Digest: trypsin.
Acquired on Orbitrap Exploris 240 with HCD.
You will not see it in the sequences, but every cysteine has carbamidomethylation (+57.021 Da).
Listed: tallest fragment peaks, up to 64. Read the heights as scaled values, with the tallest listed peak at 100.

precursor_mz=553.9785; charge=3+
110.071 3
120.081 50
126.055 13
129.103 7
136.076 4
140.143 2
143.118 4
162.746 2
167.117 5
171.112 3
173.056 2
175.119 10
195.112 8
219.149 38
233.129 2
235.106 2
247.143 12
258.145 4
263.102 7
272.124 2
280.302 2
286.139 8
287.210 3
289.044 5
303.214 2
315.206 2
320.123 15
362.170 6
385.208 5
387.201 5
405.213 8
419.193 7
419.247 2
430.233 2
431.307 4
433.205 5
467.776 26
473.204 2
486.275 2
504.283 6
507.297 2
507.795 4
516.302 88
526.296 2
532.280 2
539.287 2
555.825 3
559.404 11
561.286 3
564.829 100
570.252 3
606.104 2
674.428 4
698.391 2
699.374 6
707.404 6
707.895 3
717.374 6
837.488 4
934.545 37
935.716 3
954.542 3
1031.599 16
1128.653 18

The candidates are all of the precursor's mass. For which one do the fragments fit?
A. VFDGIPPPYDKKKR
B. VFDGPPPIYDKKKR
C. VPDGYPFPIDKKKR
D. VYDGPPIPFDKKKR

Answer: A

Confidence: 99%
Ions assigned: {"564.829": "y9²⁺", "516.302": "y8²⁺", "120.081": "Imm-F", "219.149": "a2", "934.545": "y7", "467.776": "y7²⁺", "1128.653": "y9", "1031.599": "y8", "320.123": "internal FDG", "247.143": "b2", "559.404": "y4", "175.119": "y1", "286.139": "internal DGI", "195.112": "internal PP", "419.193": "b4", "263.102": "internal FD", "504.283": "a5", "362.170": "b3", "167.117": "internal PP-CO", "433.205": "internal FDGI", "143.118": "internal GI-CO", "837.488": "y6", "136.076": "Imm-Y", "507.795": "y8-NH3²⁺", "431.307": "y3", "674.428": "y5", "171.112": "internal GI", "570.252": "internal PPPYD", "555.825": "y9-H2O²⁺", "303.214": "y2", "173.056": "internal DG", "532.280": "b5", "235.106": "internal FD-CO", "473.204": "internal PPYD", "507.297": "y8-H2O²⁺", "419.247": "y6²⁺", "698.391": "y12-H2O²⁺"}